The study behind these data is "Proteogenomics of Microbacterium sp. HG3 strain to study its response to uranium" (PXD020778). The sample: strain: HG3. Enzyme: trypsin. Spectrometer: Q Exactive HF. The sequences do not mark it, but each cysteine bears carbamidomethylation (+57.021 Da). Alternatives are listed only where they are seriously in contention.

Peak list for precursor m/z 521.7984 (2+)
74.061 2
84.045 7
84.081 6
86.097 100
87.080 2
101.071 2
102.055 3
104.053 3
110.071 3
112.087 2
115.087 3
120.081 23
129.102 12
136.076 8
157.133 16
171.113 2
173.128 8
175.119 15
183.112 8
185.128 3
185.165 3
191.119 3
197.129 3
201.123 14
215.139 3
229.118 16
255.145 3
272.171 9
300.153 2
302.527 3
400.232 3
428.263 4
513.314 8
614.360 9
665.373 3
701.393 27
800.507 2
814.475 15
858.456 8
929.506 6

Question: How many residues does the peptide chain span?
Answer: Peptide length = 9 residues.

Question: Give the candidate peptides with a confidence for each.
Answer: LDLSTLQPR 0.99

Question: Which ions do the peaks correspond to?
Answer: 86.097 -> imm. L/I; 701.393 -> y6; 229.118 -> b2; 814.475 -> y7; 175.119 -> y1; 201.123 -> a2; 614.360 -> y5; 272.171 -> y2; 513.314 -> y4; 84.045 -> imm. Q-NH3; 929.506 -> y8; 255.145 -> y2-NH3; 215.139 -> TL internal; 197.129 -> TL-H2O internal; 400.232 -> y3; 101.071 -> imm. Q; 74.061 -> imm. T; 112.087 -> imm. R-NH3